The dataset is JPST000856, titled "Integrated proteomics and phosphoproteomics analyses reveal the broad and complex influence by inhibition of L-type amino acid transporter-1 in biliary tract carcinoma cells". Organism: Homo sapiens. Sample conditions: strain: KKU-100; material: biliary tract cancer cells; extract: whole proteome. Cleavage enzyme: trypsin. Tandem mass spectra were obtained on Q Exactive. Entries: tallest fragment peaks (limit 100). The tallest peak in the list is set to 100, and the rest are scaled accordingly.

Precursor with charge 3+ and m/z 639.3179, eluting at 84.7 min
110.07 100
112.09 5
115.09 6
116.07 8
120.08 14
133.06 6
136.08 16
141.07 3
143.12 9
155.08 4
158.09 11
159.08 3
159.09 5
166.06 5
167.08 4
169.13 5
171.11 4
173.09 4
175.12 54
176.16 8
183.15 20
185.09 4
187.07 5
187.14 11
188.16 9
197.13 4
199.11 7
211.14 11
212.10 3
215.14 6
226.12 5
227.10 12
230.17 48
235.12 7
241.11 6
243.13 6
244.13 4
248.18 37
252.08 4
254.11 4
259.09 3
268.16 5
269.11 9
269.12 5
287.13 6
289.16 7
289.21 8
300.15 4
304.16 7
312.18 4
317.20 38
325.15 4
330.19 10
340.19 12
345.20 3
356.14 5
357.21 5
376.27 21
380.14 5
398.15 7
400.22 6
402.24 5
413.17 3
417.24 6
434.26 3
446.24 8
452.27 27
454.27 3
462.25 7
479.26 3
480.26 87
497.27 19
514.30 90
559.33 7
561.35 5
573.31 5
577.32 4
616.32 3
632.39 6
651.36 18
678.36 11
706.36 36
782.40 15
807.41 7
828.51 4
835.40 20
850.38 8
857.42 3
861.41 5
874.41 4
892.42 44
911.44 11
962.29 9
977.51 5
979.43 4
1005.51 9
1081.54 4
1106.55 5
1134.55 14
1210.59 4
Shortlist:
1. (tmt)-SYPEEGLEMHPLER, 99%
Mods: a TMT 6/10/11-plex tag on the N-terminus | Chemical formula: C81[13C]4H131N20[15N]O27S | Mass error: -1.6 ppm | Intensity explained: 75% | Bond coverage: 13 of 13 | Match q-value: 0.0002 | Species: Homo sapiens | Residues whose order the peaks leave open: none
Fragment matches:
m/z 110.07: imm. H
m/z 112.09: imm. R-NH3
m/z 136.08: imm. Y
m/z 143.12: internal GL-CO
m/z 158.09: y1-NH3
m/z 159.08: internal EG-CO
m/z 171.11: internal GL
m/z 175.12: y1
m/z 183.15: internal PL-CO
m/z 187.07: internal EG
m/z 199.11: internal PE-CO
m/z 211.14: internal PL
m/z 215.14: internal LE-CO
m/z 227.10: internal PE
m/z 230.17: whole tag
m/z 235.12: internal HP
m/z 241.11: internal MH-CO
m/z 243.13: internal LE
m/z 259.09: internal EE
m/z 269.11: internal MH
m/z 287.13: y2-NH3
m/z 289.21: a1
m/z 300.15: internal EGL
m/z 304.16: y2
m/z 317.20: b1
m/z 340.19: internal PLE
m/z 356.14: internal PEE
m/z 380.14: internal EMH-H2O
m/z 398.15: internal EMH
m/z 400.22: y3-NH3
m/z 413.17: internal PEEG
m/z 417.24: y3
m/z 452.27: a2
m/z 462.25: b2-H2O
m/z 480.26: b2
m/z 497.27: y4-NH3
m/z 514.30: y4
m/z 577.32: b3
m/z 651.36: y5
m/z 678.36: a4
m/z 706.36: b4
m/z 782.40: y6
m/z 807.41: a5
m/z 835.40: b5
m/z 874.41: b6-H2O
m/z 892.42: b6
m/z 911.44: y7
m/z 977.51: a7
m/z 1005.51: b7
m/z 1081.54: y9
m/z 1106.55: a8
m/z 1134.55: b8
m/z 1210.59: y10